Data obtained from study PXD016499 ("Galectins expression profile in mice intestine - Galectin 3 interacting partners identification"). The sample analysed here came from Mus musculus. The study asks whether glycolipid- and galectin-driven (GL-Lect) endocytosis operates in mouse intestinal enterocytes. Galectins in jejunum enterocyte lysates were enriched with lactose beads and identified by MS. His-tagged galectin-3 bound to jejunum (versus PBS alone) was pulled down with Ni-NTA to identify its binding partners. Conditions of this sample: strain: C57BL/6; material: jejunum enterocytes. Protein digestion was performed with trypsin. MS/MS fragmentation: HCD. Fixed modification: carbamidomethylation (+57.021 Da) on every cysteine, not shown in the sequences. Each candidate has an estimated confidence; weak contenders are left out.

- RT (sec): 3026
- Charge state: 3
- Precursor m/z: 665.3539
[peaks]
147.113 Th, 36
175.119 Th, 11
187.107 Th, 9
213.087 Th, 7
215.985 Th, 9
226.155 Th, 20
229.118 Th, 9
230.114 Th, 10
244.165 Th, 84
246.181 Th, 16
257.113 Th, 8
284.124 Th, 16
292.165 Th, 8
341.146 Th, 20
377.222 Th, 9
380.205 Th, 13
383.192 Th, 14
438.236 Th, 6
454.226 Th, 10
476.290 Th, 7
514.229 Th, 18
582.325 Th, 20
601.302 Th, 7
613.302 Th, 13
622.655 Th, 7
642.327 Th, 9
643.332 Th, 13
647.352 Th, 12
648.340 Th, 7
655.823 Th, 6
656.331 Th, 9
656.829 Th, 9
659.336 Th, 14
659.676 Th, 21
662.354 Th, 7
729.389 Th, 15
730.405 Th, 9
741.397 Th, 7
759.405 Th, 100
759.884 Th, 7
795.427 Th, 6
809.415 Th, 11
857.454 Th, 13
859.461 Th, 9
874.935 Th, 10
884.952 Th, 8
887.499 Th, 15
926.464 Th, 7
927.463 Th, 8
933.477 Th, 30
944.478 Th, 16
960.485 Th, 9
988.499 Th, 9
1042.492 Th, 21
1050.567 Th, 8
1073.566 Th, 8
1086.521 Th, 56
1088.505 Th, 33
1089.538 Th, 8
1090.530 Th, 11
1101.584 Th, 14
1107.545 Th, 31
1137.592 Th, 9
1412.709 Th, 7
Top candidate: KPDQIFQSYKPGEVMVK (prob. 0.99)
Modified residues: none | Calculated mass: 1993.0343 Da | Intensity explained: 61% | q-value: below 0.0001 | Measured neutral mass: 1993.040 Da | Residues whose order the peaks leave open: D3-I5, G12-E13
Assignments: {"y7": 759.405, "y1": 147.113, "b9": 1107.545, "y16^2+": 933.477, "precursor-NH3^3+": 659.676, "b2": 226.155, "int. PDQ": 341.146, "b5": 582.325, "int. PGEVM": 514.229, "b8": 944.478, "int. PGE": 284.124, "y2": 246.181, "y8": 887.499, "b6": 729.389, "int. PGEV": 383.192, "int. PGEVMV": 613.302, "b7": 857.454, "y7^2+": 380.205, "b9-NH3": 1090.530, "b14^2+": 809.415, "int. PDQI": 454.226, "b15^2+": 874.935, "y10": 1137.592, "int. EV": 229.118, "y3": 377.222, "y9": 1050.567, "y15^2+": 884.952, "b9-H2O": 1089.538, "b8-NH3": 927.463, "int. YK": 292.165, "y7-H2O": 741.397, "b8-H2O": 926.464, "b13^2+": 759.884, "y4": 476.290, "y6": 662.354, "y12": 1412.709, "y16^3+": 622.655, "int. PD": 213.087, "int. PDQIF": 601.302}